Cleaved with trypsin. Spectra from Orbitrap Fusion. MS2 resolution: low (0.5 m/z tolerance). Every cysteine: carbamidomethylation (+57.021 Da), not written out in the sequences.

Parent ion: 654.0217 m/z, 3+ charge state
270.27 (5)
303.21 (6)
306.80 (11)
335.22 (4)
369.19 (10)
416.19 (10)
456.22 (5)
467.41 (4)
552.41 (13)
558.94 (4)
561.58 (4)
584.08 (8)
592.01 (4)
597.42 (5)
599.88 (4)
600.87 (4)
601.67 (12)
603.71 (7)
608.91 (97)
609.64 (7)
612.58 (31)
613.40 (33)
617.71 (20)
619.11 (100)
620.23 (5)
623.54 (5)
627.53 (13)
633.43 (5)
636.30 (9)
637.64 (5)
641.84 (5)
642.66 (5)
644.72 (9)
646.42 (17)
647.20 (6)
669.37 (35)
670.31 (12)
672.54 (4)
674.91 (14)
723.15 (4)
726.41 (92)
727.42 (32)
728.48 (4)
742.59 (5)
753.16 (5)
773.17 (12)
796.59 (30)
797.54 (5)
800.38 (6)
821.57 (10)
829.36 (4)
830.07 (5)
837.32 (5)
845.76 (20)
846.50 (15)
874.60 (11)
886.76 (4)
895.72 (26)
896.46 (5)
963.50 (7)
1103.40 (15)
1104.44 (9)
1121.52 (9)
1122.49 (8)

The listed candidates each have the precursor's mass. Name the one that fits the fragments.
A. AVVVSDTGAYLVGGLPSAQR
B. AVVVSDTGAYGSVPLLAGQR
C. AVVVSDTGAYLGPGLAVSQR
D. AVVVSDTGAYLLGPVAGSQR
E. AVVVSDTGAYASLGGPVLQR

Option E: AVVVSDTGAYASLGGPVLQR. Count of matched b and y ions: 13 for A, 12 for B, 12 for C, 13 for D and 19 for E.

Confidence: confident, 99%
Marked peaks: b13-18^2 = 608.91, y7 = 726.41, y6 = 669.37, y7 M+1 = 727.42, y16^2 = 796.59, y18^2 = 895.72, b13^2 = 617.71, y17^2 = 845.76, b14^2 = 646.42, b15^2 = 674.91, b12-18^2 = 552.41, b17^2 = 773.17, y6 M+1 = 670.31, y5^2 = 306.80, y3 = 416.19, b4 = 369.19, y13-17^2 or y13-18^2 = 636.30, y13^2 = 644.72, b12 = 1121.52, b12 M+1 = 1122.49, b10 = 963.50, b9 = 800.38, y2 = 303.21, b3 = 270.27, b5 = 456.22, y6^2 = 335.22